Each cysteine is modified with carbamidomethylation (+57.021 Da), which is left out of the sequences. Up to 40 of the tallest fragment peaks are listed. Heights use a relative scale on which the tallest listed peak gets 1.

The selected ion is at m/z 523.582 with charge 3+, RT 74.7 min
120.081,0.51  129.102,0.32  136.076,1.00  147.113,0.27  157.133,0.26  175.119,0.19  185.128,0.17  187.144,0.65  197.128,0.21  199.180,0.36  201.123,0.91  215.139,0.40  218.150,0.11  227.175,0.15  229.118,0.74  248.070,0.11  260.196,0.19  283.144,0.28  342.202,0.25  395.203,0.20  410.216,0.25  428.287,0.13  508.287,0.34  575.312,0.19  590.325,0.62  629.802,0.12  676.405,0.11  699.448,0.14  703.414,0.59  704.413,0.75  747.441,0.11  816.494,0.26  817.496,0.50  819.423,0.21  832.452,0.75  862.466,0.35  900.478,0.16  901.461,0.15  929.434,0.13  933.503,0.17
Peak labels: y1 at 147.113; y2 at 260.196; y7 at 901.461; y10++ at 629.802; y1-H2O at 129.102; a2 at 283.144; F immonium at 120.081; Y immonium at 136.076
Likeliest peptide: YFDELM[+15.9949]ELHDLK - good, 90%
Molecular formula: C71H105N15O23S
Explained intensity: 21%
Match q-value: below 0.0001
Source protein: Uncharacterized protein (DWX27_04365, A0A412PGV5)
Measured neutral mass: 1567.724 Da

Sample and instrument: Protease used: trypsin. Instrument and fragmentation method: Orbitrap Exploris 480, HCD.